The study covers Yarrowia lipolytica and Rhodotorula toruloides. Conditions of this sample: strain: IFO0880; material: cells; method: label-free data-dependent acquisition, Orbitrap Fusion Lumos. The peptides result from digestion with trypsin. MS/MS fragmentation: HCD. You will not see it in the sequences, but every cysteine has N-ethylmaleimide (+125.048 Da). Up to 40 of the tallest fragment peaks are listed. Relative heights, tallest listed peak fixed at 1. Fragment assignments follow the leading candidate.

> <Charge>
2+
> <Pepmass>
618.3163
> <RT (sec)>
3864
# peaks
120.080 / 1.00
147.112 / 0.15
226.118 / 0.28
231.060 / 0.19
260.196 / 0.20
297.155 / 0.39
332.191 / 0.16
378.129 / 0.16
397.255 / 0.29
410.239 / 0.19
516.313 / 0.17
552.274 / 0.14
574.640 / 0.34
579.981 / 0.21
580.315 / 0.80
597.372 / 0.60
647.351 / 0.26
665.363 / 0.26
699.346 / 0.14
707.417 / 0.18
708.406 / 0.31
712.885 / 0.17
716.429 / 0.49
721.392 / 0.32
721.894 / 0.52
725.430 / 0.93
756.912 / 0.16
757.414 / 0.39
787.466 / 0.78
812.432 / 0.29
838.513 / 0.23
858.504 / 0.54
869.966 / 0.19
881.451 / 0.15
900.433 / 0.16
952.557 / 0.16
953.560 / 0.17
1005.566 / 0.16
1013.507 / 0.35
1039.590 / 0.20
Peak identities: 147.112: y1 +K | 332.191: y3 +AN | 516.313: y5 +AI | 716.429: y7 +SL | 787.466: y8 +A | 858.504: y9 +A | 1005.566: y10 +F | 231.060: b2 +N[Deamidated]D | 378.129: b3 +F | 120.080: imm F
Candidates, best first:
- N[Deamidated]DFAASLAIANK, strong
Formula: C54H86N14O19 | Matched intensity: 30% | Bonds covered: 7 of 11 | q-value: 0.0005 | Neutral mass: 1234.618 Da | Residues whose order the peaks leave open: N1-D2, S6-L7, A8-I9, A10-N11